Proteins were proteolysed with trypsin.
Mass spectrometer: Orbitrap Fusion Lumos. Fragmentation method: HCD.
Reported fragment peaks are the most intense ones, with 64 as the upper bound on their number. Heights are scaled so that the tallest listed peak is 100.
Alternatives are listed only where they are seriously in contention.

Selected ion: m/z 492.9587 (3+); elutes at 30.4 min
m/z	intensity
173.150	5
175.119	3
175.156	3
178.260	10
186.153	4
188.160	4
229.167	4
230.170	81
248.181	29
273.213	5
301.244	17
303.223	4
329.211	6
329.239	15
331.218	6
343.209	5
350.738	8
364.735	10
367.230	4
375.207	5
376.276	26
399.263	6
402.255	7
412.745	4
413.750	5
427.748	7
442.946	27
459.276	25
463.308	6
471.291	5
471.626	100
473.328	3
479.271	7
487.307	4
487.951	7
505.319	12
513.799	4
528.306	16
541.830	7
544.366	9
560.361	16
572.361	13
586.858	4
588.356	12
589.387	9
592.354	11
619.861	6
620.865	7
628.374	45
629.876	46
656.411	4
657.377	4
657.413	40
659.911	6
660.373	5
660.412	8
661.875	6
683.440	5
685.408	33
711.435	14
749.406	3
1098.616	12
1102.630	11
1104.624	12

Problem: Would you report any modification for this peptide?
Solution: Yes, report a TMT 6/10/11-plex tag on the N-terminus, oxidation on M7 and a TMT 6/10/11-plex tag on K9.

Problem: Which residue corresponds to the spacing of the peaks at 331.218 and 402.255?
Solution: Taking the difference yields 71.037, in agreement with alanine (A), residue mass 71.037.

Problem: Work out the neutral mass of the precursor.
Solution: It comes to 1475.854 Da, via (m/z − 1.00728) × 3.

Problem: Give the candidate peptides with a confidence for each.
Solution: [+229.1629]-TAGLRPM[+15.9949]EK[+229.1629]
Posterior probability: 99%

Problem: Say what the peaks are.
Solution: {"intact tag": 230.17, "a(1)": 303.22, "b(1)": 331.22, "y(4)-CH4SO^2+": 343.21, "b(5)^2+": 364.74, "y(4)^2+": 375.21, "y(1)": 376.28, "b(2)": 402.26, "b(3)": 459.28, "p-CH4SO^3+": 471.63, "y(2)-H2O": 487.31, "y(2)": 505.32, "a(4)": 544.37, "b(4)": 572.36, "y(3)-CH4SO": 588.36, "y(4)-CH4SO": 685.41, "b(5)-NH3": 711.44, "y(4)": 749.41}

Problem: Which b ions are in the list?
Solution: b1, b2, b3, b4 and b5.

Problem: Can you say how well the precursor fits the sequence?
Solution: m/z (calc) = 492.9585; error = +0.5 ppm.

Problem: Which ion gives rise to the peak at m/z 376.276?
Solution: The ion y(1) accounts for m/z 376.276: the last residue (K), charge 1+.

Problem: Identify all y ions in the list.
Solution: y1, y2 and y4.